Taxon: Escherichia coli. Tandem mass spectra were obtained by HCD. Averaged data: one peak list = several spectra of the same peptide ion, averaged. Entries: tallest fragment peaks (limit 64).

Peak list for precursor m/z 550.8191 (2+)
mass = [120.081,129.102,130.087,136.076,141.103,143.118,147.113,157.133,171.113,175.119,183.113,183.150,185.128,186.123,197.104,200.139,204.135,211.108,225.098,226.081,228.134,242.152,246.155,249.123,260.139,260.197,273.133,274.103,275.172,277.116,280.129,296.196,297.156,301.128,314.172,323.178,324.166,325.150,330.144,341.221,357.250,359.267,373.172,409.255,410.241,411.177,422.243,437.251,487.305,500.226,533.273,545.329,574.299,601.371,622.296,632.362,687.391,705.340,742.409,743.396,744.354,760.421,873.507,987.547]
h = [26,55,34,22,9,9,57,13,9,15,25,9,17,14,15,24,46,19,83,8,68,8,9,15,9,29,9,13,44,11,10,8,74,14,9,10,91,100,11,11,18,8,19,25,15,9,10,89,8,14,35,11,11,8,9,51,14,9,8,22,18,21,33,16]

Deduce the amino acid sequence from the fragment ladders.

Precursor m/z = 550.8191, charge = 2+, neutral mass = 1099.624 Da.

y series from the C-terminal end, starting value H2O + H+ (19.018):
y1 147.113: +128.095 = K
y2 260.197: +113.084 = L/I
y3 359.267: +99.070 = V
y? 545.329: +186.062 = a gap that may be W, or A + D, or E + G (this step gives no order)
y? 632.362: +87.033 = S
y? 760.421: +128.059 = Q
y? 873.507: +113.086 = L/I
y? 987.547: +114.040 = N
The whole peptide (MH+) lies 113.08 above the last y ion, matching L/I

b ladder, read from the N-terminal end, beginning with a proton (1.007):
b2 228.134: +227.127 = a gap that may be A + R, or L/I + N, or Q + V (this step gives no order)
b3 341.221: +113.087 = L/I

These singly charged ions give only part of the sequence: LNLQS[gap 186.062]VLK. Each L may be isoleucine.

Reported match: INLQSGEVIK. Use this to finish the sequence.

The gap of 186.062 is GE, calculated 186.064.
Calculated mass 1099.624 Da; observed 1099.624 Da.

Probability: 0.99
Labelled peaks: 437.251 (y8²⁺) | 228.134 (b2) | 147.113 (y1) | 129.102 (y1-H2O) | 632.362 (y6) | 130.087 (y1-NH3) | 873.507 (y8) | 260.197 (y2) | 200.139 (a2) | 743.396 (y7-NH3) | 760.421 (y7) | 211.108 (b2-NH3) | 373.172 (int(SGEV)) | 987.547 (y9) | 274.103 (int(SGE)) | 341.221 (b3) | 545.329 (y5) | 359.267 (y3) | 742.409 (y7-H2O)